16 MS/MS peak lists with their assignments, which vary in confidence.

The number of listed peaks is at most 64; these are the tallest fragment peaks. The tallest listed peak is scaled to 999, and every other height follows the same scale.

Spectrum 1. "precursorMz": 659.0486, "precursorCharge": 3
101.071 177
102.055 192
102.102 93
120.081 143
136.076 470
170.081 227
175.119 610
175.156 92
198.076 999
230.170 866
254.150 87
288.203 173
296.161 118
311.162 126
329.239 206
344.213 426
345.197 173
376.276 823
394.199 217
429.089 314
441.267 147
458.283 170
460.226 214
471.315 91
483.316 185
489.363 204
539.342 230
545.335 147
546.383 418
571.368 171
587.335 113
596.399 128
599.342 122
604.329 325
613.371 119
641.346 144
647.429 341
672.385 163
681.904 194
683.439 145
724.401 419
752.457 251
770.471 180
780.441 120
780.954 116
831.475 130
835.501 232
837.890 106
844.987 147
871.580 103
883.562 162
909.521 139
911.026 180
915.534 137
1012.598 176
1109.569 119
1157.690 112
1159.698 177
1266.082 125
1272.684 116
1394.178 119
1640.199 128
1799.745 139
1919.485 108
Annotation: 376.28 y1 +K(+229.16); 489.36 y2 +L; 546.38 y3 +G; 647.43 y4 +T; 835.50 y6 +GM; 329.24 b1 +(+229.16)-V; 483.32 b3 +PG; 596.40 b4 +I; 683.44 b5 +S; 770.47 b6 +S; 883.56 b7 +I; 1012.60 b8 +E; 752.46 b6-H2O; 101.07 imm(Q); 102.06 imm(E); 230.17 tag ion
Top candidate: (+229.16)-VPGISSIEQGMTGLK(+229.16)
Chance of being right: 99%
Formula: C81[13C]8H153N19[15N]2O26S; Precursor mass error: +0.7 ppm; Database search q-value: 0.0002; Order not fixed by the main ion series: P2-G3, G10-M11

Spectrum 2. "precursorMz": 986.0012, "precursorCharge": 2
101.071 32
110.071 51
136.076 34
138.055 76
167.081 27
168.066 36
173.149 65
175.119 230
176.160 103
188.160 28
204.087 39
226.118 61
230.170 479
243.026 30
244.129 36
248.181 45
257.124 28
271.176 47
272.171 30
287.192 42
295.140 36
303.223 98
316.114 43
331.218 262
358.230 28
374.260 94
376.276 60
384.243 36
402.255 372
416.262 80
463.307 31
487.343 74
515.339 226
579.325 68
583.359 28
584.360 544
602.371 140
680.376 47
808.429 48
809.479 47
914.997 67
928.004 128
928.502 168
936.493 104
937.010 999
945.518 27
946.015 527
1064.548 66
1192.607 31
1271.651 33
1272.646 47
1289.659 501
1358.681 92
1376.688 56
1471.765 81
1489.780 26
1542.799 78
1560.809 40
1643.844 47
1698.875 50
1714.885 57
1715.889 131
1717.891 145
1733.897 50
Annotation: 175.12 y1 +R; 416.26 y4 +GAI; 579.33 y5 +Y; 680.38 y6 +T; 808.43 y7 +Q; 936.49 y8 +Q; 1064.55 y9 +Q; 1192.61 y10 +Q; 1289.66 y11 +P; 331.22 b1 +(+229.16)-T; 402.26 b2 +A; 515.34 b3 +L; 271.18 y2-NH3; 1271.65 y11-H2O; 1358.68 y12-H3PO4; 1471.77 y13-H3PO4; 1542.80 y14-H3PO4; 384.24 b2-H2O; 584.36 b4-H3PO4; 809.48 b6-H3PO4; 303.22 a1; 374.26 a2; 487.34 a3; 937.01 prec-H3PO4²⁺; 226.12 int. PQ; 257.12 int. QQ; 101.07 imm(Q); 136.08 imm(Y); 230.17 tag ion; 1272.65 y11-H2O 13C
Top candidate: (+229.16)-TALS(+79.97)PQQQQTYGAIR
Chance of being right: 99%
Formula: C79[13C]4H137N23[15N]O29P; Precursor mass error: +2.7 ppm; Order not fixed by the main ion series: G12-I14

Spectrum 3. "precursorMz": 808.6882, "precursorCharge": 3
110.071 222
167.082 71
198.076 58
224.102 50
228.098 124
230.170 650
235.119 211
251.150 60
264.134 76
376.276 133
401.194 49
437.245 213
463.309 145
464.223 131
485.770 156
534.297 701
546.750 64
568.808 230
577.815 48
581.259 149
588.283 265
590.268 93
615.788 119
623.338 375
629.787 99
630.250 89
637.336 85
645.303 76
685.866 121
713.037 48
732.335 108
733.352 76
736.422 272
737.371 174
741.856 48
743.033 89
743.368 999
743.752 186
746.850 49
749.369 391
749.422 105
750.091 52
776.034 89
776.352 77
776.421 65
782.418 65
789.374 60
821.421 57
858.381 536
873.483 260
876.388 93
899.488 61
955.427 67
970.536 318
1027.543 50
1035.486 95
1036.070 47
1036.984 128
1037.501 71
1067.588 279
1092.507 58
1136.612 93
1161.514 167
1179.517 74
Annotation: 376.28 y1 +K(+229.16); 463.31 y2 +S; 623.34 y3 +C(+57.02); 736.42 y4 +L; 873.48 y5 +H; 437.25 y5²⁺; 970.54 y6 +P; 485.77 y6²⁺; 1067.59 y7 +P; 534.30 y7²⁺; 588.28 b4; 645.30 b5 +G; 732.34 b6 +S; 1136.61 y8-H3PO4; 568.81 y8-H3PO4²⁺; 637.34 y9-H3PO4²⁺; 685.87 y10-H3PO4²⁺; 858.38 b8-H3PO4; 955.43 b9-H3PO4; 546.75 b10-H3PO4²⁺; 630.25 b11-H3PO4²⁺; 776.03 prec-H3PO4³⁺; 235.12 int. PH; 251.15 int. HL; 110.07 imm(H); 230.17 tag ion
Top candidate: (+229.16)-GGEDGSGS(+79.97)PHS(+79.97)PPHLC(+57.02)SK(+229.16)
Chance of being right: 98%
Formula: C89[13C]8H154N26[15N]2O38P2S; Precursor mass error: +1.8 ppm; Order not fixed by the main ion series: G1-D4, G7-S11

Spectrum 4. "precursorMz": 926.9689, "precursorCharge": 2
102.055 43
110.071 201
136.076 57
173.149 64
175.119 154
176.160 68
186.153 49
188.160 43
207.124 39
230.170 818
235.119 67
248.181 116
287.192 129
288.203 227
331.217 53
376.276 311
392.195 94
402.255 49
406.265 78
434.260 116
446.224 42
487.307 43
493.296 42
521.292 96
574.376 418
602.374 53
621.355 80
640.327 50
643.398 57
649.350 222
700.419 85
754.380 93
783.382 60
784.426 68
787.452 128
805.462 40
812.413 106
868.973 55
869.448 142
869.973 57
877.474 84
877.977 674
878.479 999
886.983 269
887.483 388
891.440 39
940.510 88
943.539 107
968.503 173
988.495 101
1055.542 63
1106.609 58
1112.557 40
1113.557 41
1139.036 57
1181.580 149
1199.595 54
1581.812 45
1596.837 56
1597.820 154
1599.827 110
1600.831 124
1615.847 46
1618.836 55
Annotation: 376.28 y1 +K(+229.16); 574.38 y3 +PT; 287.19 b1 +(+229.16)-G; 434.26 b2 +F; 521.29 b3 +S; 649.35 b4 +Q; 812.41 b5 +Y; 968.50 b7 +GV; 1055.54 b8 +S; 1112.56 b9 +G; 643.40 y4-H3PO4; 700.42 y5-H3PO4; 787.45 y6-H3PO4; 943.54 y8-H3PO4; 1106.61 y9-H3PO4; 1181.58 b10-H3PO4; 406.27 a2; 493.30 a3; 621.36 a4; 940.51 a7; 877.98 prec-H3PO4²⁺; 136.08 imm(Y); 230.17 tag ion; 878.48 prec-H3PO4²⁺ 13C; 1113.56 b9 13C
Top candidate: (+229.16)-GFSQYGVSGS(+79.97)PTK(+229.16)
Chance of being right: 98%
Formula: C74[13C]8H128N17[15N]2O27P; Precursor mass error: +3.2 ppm; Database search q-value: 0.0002; Order not fixed by the main ion series: G6-V7, P11-T12

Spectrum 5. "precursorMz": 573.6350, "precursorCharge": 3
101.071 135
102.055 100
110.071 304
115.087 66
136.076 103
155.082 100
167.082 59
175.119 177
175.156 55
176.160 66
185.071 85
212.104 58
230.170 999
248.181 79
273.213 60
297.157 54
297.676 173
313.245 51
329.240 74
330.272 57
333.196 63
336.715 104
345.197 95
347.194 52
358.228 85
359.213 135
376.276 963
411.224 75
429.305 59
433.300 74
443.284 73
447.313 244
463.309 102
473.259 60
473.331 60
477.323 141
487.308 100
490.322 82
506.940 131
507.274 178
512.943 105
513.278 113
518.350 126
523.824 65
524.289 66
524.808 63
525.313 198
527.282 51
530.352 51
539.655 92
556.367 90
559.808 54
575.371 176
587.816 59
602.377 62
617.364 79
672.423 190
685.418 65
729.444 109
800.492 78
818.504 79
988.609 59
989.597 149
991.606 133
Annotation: 376.28 y1 +K(+229.16); 447.31 y2 +A; 518.35 y3 +A; 575.37 y4 +G; 672.42 y5 +P; 336.72 y5²⁺; 729.44 y6 +G; 359.21 b1 +(+229.16)-E; 429.31 y2-H2O; 212.10 int. GPG; 297.16 int. PAQ; 101.07 imm(Q); 102.06 imm(E); 230.17 tag ion
Top candidate: (+229.16)-EPS(+79.97)PAQAGPGAAK(+229.16)
Chance of being right: 99%
Formula: C66[13C]8H122N17[15N]2O25P; Precursor mass error: +1.5 ppm; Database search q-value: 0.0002; Order not fixed by the main ion series: P2-A7

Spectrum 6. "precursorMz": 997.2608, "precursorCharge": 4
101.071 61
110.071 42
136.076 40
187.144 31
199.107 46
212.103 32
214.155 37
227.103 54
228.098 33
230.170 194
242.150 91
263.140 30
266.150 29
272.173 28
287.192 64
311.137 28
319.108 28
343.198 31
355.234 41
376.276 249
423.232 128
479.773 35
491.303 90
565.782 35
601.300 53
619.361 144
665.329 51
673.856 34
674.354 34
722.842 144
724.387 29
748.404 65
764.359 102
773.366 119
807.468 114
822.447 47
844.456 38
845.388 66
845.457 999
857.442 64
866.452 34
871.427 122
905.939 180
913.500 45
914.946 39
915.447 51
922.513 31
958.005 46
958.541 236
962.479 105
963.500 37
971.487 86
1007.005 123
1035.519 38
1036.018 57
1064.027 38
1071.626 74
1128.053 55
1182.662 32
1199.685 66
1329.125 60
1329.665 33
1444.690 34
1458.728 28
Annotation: 376.28 y1 +K(+229.16); 491.30 y2 +D; 619.36 y3 +Q; 748.40 y4 +E; 845.46 y5 +P; 423.23 y5²⁺; 958.54 y6 +L; 479.77 y6²⁺; 1071.63 y7 +L; 1199.69 y8 +Q; 287.19 b1 +(+229.16)-G; 565.78 b8²⁺; 601.30 b9²⁺ +A; 665.33 b10²⁺ +Q; 1444.69 b11 +D; 722.84 b11²⁺; 773.37 b12²⁺ +T; 871.43 b14²⁺ +PV; 914.95 b15²⁺ +S; 971.49 b16²⁺ +I; 1007.01 b17²⁺ +A; 1035.52 b18²⁺ +G; 1064.03 b19²⁺ +G; 1128.05 b20²⁺ +Q; 1182.66 y8-NH3; 807.47 b6-H3PO4; 673.86 b11-H3PO4²⁺; 764.36 b12-H2O²⁺; 822.45 b14-H3PO4²⁺; 905.94 b15-H2O²⁺; 962.48 b16-H2O²⁺; 1329.13 b24-NH3²⁺; 199.11 int. PT; 214.16 int. IQ-CO; 227.10 int. PE; 242.15 int. IQ; 319.11 int. TGC(+57.02); 343.20 int. TIQ; 355.23 int. IQL; 101.07 imm(Q); 230.17 tag ion; 674.35 b11-H3PO4²⁺ 13C; 915.45 b15²⁺ 13C; 1036.02 b18²⁺ 13C
Top candidate: (+229.16)-GPPTRS(+79.97)PQAQDTPVSIAGGQTGC(+57.02)TIQLLPEQDK(+229.16)
Chance of being right: 90%
Runners-up: (+229.16)-GPPT(+79.97)RSPQAQDTPVSIAGGQTGC(+57.02)TIQLLPEQDK(+229.16) [5%]
These differ only in where the modification sits.
Formula: C161[13C]8H280N45[15N]2O59PS; Precursor mass error: +3.0 ppm; Order not fixed by the main ion series: P2-Q8, P13-V14, T21-I25

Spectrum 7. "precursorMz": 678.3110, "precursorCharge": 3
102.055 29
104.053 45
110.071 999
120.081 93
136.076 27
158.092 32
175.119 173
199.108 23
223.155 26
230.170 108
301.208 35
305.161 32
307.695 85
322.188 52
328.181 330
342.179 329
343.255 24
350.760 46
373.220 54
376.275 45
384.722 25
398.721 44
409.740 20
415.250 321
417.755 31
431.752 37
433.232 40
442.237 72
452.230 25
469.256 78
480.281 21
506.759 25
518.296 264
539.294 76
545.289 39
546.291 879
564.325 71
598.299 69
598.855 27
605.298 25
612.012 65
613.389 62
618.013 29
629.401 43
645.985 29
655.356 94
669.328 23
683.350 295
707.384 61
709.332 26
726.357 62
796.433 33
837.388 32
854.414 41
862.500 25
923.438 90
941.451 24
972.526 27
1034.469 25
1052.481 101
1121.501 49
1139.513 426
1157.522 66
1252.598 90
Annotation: 175.12 y1 +R; 322.19 y2 +F; 469.26 y3 +F; 598.30 y4 +E; 726.36 y5 +Q; 854.41 y6 +Q; 301.21 b1 +(+229.16)-A; 415.25 b2 +N; 546.29 b3 +M; 683.35 b4 +H; 342.18 b4²⁺; 796.43 b5 +I; 398.72 b5²⁺; 442.24 b6²⁺ +S; 506.76 b7²⁺ +E; 158.09 y1-NH3; 305.16 y2-NH3; 452.23 y3-NH3; 709.33 y5-NH3; 837.39 y6-NH3; 923.44 y7-H3PO4; 1052.48 y8-H3PO4; 1139.51 y9-H3PO4; 1252.60 y10-H3PO4; 433.23 b6-H2O²⁺; 605.30 b9-H3PO4²⁺; 669.33 b10-H3PO4²⁺; 518.30 a3; 655.36 a4; 102.06 imm(E); 104.05 imm(M); 110.07 imm(H); 120.08 imm(F); 230.17 tag ion
Top candidate: (+229.16)-ANMHISES(+79.97)QQEFFR
Chance of being right: 90%
Runners-up: (+229.16)-ANMHIS(+79.97)ESQQEFFR [10%]
These differ only in where the modification sits.
Formula: C82[13C]4H131N23[15N]O29PS; Precursor mass error: +1.7 ppm; Order not fixed by the main ion series: none

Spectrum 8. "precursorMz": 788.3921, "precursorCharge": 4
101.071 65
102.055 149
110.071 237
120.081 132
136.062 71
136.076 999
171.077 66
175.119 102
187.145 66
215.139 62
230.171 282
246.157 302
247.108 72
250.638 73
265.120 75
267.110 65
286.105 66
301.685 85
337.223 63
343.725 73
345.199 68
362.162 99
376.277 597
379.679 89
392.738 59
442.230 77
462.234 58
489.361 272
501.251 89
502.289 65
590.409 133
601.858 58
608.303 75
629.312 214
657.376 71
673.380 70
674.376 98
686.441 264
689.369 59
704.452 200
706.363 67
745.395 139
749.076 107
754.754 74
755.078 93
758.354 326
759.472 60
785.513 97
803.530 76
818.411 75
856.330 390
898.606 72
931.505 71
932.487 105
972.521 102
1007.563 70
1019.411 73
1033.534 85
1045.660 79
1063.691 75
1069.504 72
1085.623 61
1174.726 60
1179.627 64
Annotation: 376.28 y1 +K(+229.16); 489.36 y2 +L; 590.41 y3 +T; 704.45 y4 +N; 345.20 b1 +(+229.16)-D; 856.33 b5; 686.44 y4-H2O; 343.73 y4-H2O²⁺; 785.51 y5-H2O; 1045.66 y7-H2O; 501.25 b3-H3PO4; 629.31 b4-H3PO4; 758.35 b5-H3PO4; 187.15 int. TL-CO; 215.14 int. TL; 247.11 int. YT-H2O; 265.12 int. YT; 267.11 int. HE; 101.07 imm(Q); 102.06 imm(E); 110.07 imm(H); 120.08 imm(F); 136.08 imm(Y); 230.17 tag ion
Top candidate: (+229.16)-DSS(+79.97)QEYTDSTGIDLHEFLVNTLK(+229.16)
Chance of being right: 55%
Runners-up: (+229.16)-DS(+79.97)SQEYTDSTGIDLHEFLVNTLK(+229.16) [40%]
These differ only in where the modification sits.

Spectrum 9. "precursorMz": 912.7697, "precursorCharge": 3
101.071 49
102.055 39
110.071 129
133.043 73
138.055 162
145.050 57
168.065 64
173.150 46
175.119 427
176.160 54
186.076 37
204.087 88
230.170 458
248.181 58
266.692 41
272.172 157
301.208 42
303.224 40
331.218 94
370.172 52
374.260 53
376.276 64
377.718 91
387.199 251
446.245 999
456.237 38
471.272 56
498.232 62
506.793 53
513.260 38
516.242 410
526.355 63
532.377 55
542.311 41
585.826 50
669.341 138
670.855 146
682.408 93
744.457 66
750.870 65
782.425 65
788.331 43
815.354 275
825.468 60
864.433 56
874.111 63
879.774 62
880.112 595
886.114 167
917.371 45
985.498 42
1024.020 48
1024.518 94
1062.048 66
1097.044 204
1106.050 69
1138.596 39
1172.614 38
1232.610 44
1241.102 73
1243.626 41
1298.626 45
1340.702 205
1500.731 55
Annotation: 175.12 y1 +R; 387.20 y3 +PD; 516.24 y4 +E; 815.35 y7 +PSD; 1172.61 y8 +K(+229.16); 1340.70 y10 +PA; 670.86 y10²⁺; 1500.73 y11 +C(+57.02); 750.87 y11²⁺; 864.43 y13²⁺ +NL; 985.50 y15²⁺ +IE; 331.22 b1 +(+229.16)-T; 446.25 b2 +D; 370.17 y3-NH3; 498.23 y4-H2O; 1097.04 y18-H3PO4²⁺; 669.34 b5-H3PO4; 782.43 b6-H3PO4; 1138.60 b9-H3PO4; 1298.63 b10-H3PO4; 1062.05 b16-H3PO4²⁺; 1232.61 b19-H3PO4²⁺; 303.22 a1; 880.11 prec-H3PO4³⁺; 526.36 int. PAK(+229.16); 825.47 int. PAK(+229.16)PSD; 102.06 imm(E); 133.04 imm(C(cam)); 230.17 tag ion
Top candidate: (+229.16)-TDPGS(+79.97)IENLC(+57.02)PAK(+229.16)PSDEPDR
Chance of being right: 99%
Formula: C106[13C]8H185N28[15N]2O43PS; Precursor mass error: -0.2 ppm; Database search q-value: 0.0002; Order not fixed by the main ion series: P3-S5, I6-E7, N8-L9, P11-A12, P14-D16, P18-D19

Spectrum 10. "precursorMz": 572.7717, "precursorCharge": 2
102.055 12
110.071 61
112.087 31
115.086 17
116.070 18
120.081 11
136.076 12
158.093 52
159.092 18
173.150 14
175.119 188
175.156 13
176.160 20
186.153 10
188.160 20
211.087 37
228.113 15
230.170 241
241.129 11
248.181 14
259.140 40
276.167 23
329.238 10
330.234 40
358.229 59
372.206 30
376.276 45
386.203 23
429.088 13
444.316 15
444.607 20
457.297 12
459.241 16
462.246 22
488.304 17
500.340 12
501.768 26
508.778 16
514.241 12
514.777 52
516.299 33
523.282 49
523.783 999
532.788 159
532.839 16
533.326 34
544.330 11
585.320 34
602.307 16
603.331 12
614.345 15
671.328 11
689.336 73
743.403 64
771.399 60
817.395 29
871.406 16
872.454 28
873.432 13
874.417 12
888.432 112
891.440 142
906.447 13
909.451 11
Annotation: 175.12 y1 +R; 276.17 y2 +T; 462.25 y3 +W; 358.23 b1 +(+229.16)-Q; 516.30 b3 +SA; 158.09 y1-NH3; 259.14 y2-NH3; 602.31 y5-H3PO4; 689.34 y6-H3PO4; 585.32 b4-H3PO4; 771.40 b5-H3PO4; 872.45 b6-H3PO4; 330.23 a1; 488.30 a3; 523.78 prec-H3PO4²⁺; 112.09 imm(R-NH3); 159.09 imm(W); 230.17 tag ion
Top candidate: (+229.16)-QSAS(+79.97)WTR
Chance of being right: 98%
Formula: C43[13C]4H75N13[15N]O17P; Precursor mass error: +1.0 ppm; Order not fixed by the main ion series: S2-A3

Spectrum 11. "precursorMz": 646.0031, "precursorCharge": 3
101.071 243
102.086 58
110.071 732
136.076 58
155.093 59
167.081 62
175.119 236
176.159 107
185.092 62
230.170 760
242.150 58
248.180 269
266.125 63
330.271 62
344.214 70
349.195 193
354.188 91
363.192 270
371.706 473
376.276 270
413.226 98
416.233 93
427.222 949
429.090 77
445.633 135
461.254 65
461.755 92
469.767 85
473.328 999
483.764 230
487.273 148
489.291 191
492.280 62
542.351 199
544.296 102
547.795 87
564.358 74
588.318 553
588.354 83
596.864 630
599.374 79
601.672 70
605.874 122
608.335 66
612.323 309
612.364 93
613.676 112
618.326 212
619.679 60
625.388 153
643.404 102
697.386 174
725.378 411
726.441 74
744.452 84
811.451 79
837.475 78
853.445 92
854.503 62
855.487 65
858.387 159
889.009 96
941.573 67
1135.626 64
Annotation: 376.28 y1 +K(+229.16); 473.33 y2 +P; 416.23 b2 +(+229.16)-EG; 487.27 b3 +A; 588.32 b4 +T; 725.38 b5 +H; 363.19 b5²⁺; 427.22 b6²⁺ +Q; 483.76 b7²⁺ +L; 547.80 b8²⁺ +Q; 542.35 y3-H3PO4; 643.40 y4-H3PO4; 744.45 y5-H3PO4; 354.19 b5-H2O²⁺; 697.39 a5; 242.15 int. QL; 266.13 int. HQ; 101.07 imm(Q); 110.07 imm(H); 230.17 tag ion
Top candidate: (+229.16)-EGATHQLQTTS(+79.97)PK(+229.16)
Chance of being right: 95%
Formula: C74[13C]8H137N20[15N]2O29P; Precursor mass error: +0.3 ppm; Order not fixed by the main ion series: E1-G2, T9-S11

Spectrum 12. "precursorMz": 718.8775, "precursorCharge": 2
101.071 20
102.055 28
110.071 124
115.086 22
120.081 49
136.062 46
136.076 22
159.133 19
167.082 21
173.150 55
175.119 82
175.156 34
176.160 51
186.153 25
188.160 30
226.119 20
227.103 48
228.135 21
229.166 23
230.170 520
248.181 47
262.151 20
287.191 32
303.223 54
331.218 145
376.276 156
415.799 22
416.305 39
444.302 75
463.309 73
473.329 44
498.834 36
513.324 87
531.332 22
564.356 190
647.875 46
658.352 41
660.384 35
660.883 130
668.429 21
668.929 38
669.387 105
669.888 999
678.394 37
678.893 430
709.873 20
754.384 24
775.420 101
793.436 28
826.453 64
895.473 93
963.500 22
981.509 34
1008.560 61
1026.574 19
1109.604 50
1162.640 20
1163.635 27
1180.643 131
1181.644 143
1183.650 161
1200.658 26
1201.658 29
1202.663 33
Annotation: 376.28 y1 +K(+229.16); 463.31 y2 +S; 564.36 y3 +T; 826.45 y5 +FD; 331.22 b1 +(+229.16)-T; 444.30 b2 +L; 895.47 y6-H3PO4; 1008.56 y7-H3PO4; 513.32 b3-H3PO4; 775.42 b5-H3PO4; 963.50 b7-H3PO4; 303.22 a1; 416.31 a2; 669.89 prec-H3PO4²⁺; 709.87 prec-H2O²⁺; 120.08 imm(F); 230.17 tag ion
Top candidate: (+229.16)-TLS(+79.97)FDTSK(+229.16)
Chance of being right: 99%
Formula: C55[13C]8H104N11[15N]2O22P; Precursor mass error: +2.7 ppm; Order not fixed by the main ion series: F4-D5

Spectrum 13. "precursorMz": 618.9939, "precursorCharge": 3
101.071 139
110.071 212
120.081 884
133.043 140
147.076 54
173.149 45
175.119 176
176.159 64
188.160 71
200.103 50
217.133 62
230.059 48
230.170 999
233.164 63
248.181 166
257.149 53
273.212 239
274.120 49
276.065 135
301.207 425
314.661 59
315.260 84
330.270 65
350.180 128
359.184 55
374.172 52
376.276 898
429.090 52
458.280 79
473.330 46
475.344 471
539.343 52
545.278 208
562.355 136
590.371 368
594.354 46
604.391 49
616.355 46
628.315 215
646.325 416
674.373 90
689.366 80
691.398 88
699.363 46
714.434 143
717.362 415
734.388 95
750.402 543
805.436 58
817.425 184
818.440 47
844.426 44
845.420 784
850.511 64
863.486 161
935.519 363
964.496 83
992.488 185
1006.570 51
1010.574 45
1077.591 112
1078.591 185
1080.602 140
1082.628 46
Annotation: 376.28 y1 +K(+229.16); 475.34 y2 +V; 590.37 y3 +D; 750.40 y4 +C(+57.02); 863.49 y5 +L; 545.28 b3 +(+229.16)-EGE; 646.33 b4 +T; 717.36 b5 +A; 845.42 b6 +Q; 992.49 b7 +F; 628.32 b4-H2O; 689.37 a5; 817.43 a6; 964.50 a7; 200.10 int. AQ; 274.12 int. LC(+57.02); 276.07 int. C(+57.02)D; 101.07 imm(Q); 120.08 imm(F); 133.04 imm(C(cam)); 230.17 tag ion
Top candidate: (+229.16)-EGETAQFLC(+57.02)DVK(+229.16)
Chance of being right: 99%
Formula: C75[13C]8H133N17[15N]2O26S; Precursor mass error: -0.0 ppm; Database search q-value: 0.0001; Order not fixed by the main ion series: E1-E3

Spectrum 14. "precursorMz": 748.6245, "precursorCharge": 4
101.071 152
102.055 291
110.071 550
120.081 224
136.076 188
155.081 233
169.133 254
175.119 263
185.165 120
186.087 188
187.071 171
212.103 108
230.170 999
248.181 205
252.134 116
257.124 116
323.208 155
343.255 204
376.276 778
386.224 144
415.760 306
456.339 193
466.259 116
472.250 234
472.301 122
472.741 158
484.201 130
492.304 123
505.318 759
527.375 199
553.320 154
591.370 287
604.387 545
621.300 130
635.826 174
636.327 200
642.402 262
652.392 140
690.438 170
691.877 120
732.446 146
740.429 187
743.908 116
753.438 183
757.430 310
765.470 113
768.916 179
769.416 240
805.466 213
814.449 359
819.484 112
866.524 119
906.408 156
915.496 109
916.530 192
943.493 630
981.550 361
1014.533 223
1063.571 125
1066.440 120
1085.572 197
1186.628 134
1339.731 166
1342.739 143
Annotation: 376.28 y1 +K(+229.16); 505.32 y2 +E; 604.39 y3 +V; 732.45 y4 +Q; 819.48 y5 +S; 916.53 y6 +P; 343.26 b1 +(+229.16)-I; 456.34 b2 +I; 527.38 b3 +A; 642.40 b4 +D; 757.43 b5 +D; 814.45 b6 +G; 943.49 b7 +E; 1014.53 b8 +A; 1085.57 b9 +A; 1186.63 y10-H3PO4; 691.88 y12-H3PO4²⁺; 768.92 y14-H3PO4²⁺; 915.50 a7; 252.13 int. PGP; 257.12 int. AAN; 101.07 imm(Q); 102.06 imm(E); 230.17 tag ion; 769.42 y14-H3PO4²⁺ 13C
Top candidate: (+229.16)-IIADDGEAANASPGPVSGGS(+79.97)PSQVEK(+229.16)
Chance of being right: 75%
Runners-up: (+229.16)-IIADDGEAANASPGPVS(+79.97)GGSPSQVEK(+229.16) [20%]
These differ only in where the modification sits.

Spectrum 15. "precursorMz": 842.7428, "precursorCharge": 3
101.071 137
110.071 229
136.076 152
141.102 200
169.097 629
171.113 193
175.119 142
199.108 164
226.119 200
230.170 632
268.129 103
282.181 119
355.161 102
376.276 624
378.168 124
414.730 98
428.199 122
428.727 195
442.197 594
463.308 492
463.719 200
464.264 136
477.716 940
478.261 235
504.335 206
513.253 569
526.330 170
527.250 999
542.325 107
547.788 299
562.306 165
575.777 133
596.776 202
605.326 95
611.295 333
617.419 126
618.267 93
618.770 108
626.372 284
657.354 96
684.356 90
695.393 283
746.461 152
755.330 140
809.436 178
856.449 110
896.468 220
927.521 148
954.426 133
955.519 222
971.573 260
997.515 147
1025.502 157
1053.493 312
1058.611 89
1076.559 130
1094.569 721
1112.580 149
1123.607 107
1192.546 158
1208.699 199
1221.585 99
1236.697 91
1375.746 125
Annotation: 376.28 y1 +K(+229.16); 463.31 y2 +S; 626.37 y3 +Y; 1192.55 y8; 596.78 y8²⁺; 755.33 b4; 378.17 b4²⁺; 442.20 b5²⁺ +Q; 954.43 b6 +A; 477.72 b6²⁺; 1053.49 b7 +V; 527.25 b7²⁺; 575.78 b8²⁺ +P; 1221.59 b9 +A; 611.30 b9²⁺; 695.39 y4-H3PO4; 809.44 y5-H3PO4; 896.47 y6-H3PO4; 997.52 y7-H3PO4; 1094.57 y8-H3PO4; 547.79 y8-H3PO4²⁺; 1375.75 y11-H3PO4; 542.33 b3-H3PO4; 657.35 b4-H3PO4; 856.45 b6-H3PO4; 428.73 b6-H3PO4²⁺; 955.52 b7-H3PO4; 478.26 b7-H3PO4²⁺; 1123.61 b9-H3PO4; 562.31 b9-H3PO4²⁺; 1236.70 b10-H3PO4; 1025.50 a7; 141.10 int. PA-CO; 169.10 int. PA; 171.11 int. AV; 199.11 int. PT; 282.18 int. PAI; 101.07 imm(Q); 136.08 imm(Y); 230.17 tag ion
Top candidate: (+229.16)-RS(+79.97)SDQAVPAIPTSNS(+79.97)YSK(+229.16)
Chance of being right: 60%
Runners-up: (+229.16)-RSS(+79.97)DQAVPAIPTSNS(+79.97)YSK(+229.16) [35%]
These differ only in where the modification sits.

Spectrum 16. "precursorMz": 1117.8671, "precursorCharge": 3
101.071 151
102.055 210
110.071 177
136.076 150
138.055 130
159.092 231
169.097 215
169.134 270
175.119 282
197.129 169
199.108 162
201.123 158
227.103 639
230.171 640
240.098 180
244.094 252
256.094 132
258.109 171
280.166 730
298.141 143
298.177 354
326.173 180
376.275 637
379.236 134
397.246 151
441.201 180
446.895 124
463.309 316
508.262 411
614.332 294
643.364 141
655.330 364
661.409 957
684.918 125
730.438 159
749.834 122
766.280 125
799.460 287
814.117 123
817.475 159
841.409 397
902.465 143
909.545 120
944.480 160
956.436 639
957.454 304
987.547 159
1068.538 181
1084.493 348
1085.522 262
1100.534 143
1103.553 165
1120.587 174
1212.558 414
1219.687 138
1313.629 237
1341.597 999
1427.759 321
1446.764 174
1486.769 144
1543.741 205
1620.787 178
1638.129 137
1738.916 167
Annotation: 376.28 y1 +K(+229.16); 463.31 y2 +S; 661.41 y4 +PT; 508.26 b2 +(+229.16)-YD; 655.33 b3 +F; 841.41 b4 +W; 956.44 b5 +D; 1084.49 b6 +Q; 1212.56 b7 +Q; 1341.60 b8 +E; 730.44 y5-H3PO4; 1085.52 y8-H2O; 169.10 int. AP; 169.13 int. PV-CO; 197.13 int. PV; 199.11 int. PT; 201.12 int. VT; 227.10 int. EP; 240.10 int. QE-H2O; 244.09 int. DQ; 258.11 int. QE; 280.17 int. PVT-H2O; 298.14 int. APE; 298.18 int. PVT; 326.17 int. EPV; 397.25 int. PVTV; 441.20 int. PEVD; 101.07 imm(Q); 102.06 imm(E); 136.08 imm(Y); 159.09 imm(W); 230.17 tag ion
Top candidate: (+229.16)-YDFWDQQEPVTVAPEVDTSSS(+79.97)PTSK(+229.16)
Chance of being right: 95%
Formula: C140[13C]8H222N31[15N]2O53P; Precursor mass error: +4.7 ppm; Order not fixed by the main ion series: Y1-D2, P9-S21, P22-T23

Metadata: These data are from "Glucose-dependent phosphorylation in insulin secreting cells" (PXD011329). The biological material was derived from Rattus norvegicus. Digestion of the proteins employed trypsin. Which instrument? LTQ Orbitrap Elite.